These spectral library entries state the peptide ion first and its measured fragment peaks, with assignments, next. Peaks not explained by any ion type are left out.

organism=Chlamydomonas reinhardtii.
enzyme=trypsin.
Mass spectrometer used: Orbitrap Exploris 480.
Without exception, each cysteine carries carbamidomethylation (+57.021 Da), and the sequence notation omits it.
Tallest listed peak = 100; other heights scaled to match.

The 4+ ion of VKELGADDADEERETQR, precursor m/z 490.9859
175.119 69 y1
244.093 23 internal-GAD
404.226 11 y3
409.710 29 y6++
441.222 14 b9-H2O++
474.231 57 y7++
531.745 95 y8++
567.263 100 y9++
624.777 73 y10++
673.282 15 y11-H2O++
682.290 71 y11++
746.321 15 y13++
ID confidence: near certain

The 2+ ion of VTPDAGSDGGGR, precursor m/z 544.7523
173.129 12 a2
175.120 4 y1
185.093 11 internal-PD-CO
201.124 12 b2
213.087 29 internal-PD
284.126 9 internal-PDA
341.147 2 internal-PDAG
346.184 14 y4
435.690 9 y10-H2O++
444.694 100 y10++
461.210 7 y5
495.218 6 y11++
548.245 6 y6
605.265 33 y7
676.303 52 y8
791.329 52 y9
888.381 54 y10
ID confidence: near certain

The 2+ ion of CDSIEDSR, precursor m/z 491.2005
175.120 55 y1
262.152 75 y2
276.066 33 b2
363.099 27 b3
377.181 13 y3
506.222 53 y4
619.305 25 y5
706.339 100 y6
821.367 31 y7
ID confidence: near certain